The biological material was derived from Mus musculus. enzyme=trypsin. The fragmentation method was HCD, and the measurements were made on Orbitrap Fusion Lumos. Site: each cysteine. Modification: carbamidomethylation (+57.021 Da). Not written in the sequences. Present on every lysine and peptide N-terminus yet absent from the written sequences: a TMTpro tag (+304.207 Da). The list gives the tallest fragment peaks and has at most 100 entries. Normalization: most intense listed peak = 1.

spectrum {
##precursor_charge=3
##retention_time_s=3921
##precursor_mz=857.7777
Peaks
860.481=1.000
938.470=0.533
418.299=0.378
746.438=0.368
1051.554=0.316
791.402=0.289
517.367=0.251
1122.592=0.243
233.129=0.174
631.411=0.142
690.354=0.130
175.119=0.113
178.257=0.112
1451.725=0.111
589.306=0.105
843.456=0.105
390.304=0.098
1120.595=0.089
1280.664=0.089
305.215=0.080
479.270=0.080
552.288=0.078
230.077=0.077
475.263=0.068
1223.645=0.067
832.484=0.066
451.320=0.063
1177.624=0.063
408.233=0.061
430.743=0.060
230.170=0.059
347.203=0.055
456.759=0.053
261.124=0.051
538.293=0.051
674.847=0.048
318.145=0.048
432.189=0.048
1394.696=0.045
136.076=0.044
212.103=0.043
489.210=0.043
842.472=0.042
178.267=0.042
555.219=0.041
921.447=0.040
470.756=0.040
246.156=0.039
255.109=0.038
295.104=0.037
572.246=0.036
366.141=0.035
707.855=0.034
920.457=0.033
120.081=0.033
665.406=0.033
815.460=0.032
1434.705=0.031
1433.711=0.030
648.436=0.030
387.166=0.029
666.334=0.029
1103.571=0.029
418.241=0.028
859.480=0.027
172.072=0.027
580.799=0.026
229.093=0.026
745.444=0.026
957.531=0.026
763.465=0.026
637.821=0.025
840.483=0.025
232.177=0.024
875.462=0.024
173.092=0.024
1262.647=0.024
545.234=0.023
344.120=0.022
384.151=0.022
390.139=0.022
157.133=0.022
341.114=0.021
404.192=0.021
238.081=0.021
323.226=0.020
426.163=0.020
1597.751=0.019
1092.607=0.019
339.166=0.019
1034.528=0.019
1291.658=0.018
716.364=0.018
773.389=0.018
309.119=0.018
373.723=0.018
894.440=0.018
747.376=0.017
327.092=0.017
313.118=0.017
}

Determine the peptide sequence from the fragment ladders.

The uncharged mass of the precursor at m/z 857.7777 (3+) is 2570.311 Da.

y ladder, starting at 19.018 for water plus a proton, read from the C-terminus:
y1 175.119: +156.101 = R
y2 246.156: +71.037 = A
y3 347.203: +101.047 = T
y4 418.241: +71.038 = A
y5 475.263: +57.022 = G
y6 589.306: +114.043 = N
y7 690.354: +101.048 = T
y8 791.402: +101.048 = T
y9 938.470: +147.068 = F
y10 1051.554: +113.084 = L/I
y11 1122.592: +71.038 = A
y12 1223.645: +101.053 = T
y13 1280.664: +57.019 = G
y14 1394.696: +114.032 = N
y15 1451.725: +57.029 = G
Delta mass, final y ion to intact peptide (MH+): 1119.59 = an unassigned stretch

With a proton (1.007) as the starting point, the b ladder from the N-terminus reads:
b1 418.299: +417.292 = L/I with the terminal +304.21
b2 517.367: +99.068 = V
b3 631.411: +114.044 = N
b4 746.438: +115.027 = D
b5 860.481: +114.043 = N
b6 957.531: +97.050 = P
b7 1120.595: +163.064 = Y
b8 1177.624: +57.029 = G
b9 1291.658: +114.034 = N

It matches IVNDNPYGNGTAIFTTNGATAR, which is 2570.305 Da by calculation. The steps do not tell L from I, so the letters chosen there are not shown by the ladders.

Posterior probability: 99%
Peak identities:
120.081	F immonium
136.076	Y immonium
172.072	GN internal
173.092	TA internal
175.119	y1
212.103	NP internal
229.093	GNG internal
230.077	ND internal
233.129	PY-CO internal
246.156	y2
261.124	PY internal
305.215	intact tag
318.145	PYG internal
344.120	NDN internal
347.203	y3
390.304	a1
418.241	y4
418.299	b1
432.189	NPYG internal
475.263	y5
489.210	PYGNG internal
517.367	b2
589.306	y6
631.411	b3
690.354	y7
746.438	b4
773.389	y8-H2O
791.402	y8
832.484	a5
842.472	b5-H2O
843.456	b5-NH3
860.481	b5
920.457	y9-H2O
921.447	y9-NH3
938.470	y9
957.531	b6
1034.528	y10-NH3
1051.554	y10
1092.607	a7
1103.571	b7-NH3
1120.595	b7
1122.592	y11
1177.624	b8
1223.645	y12
1262.647	y13-H2O
1280.664	y13
1291.658	b9
1394.696	y14
1433.711	y15-H2O
1434.705	y15-NH3
1451.725	y15
1597.751	y16-NH3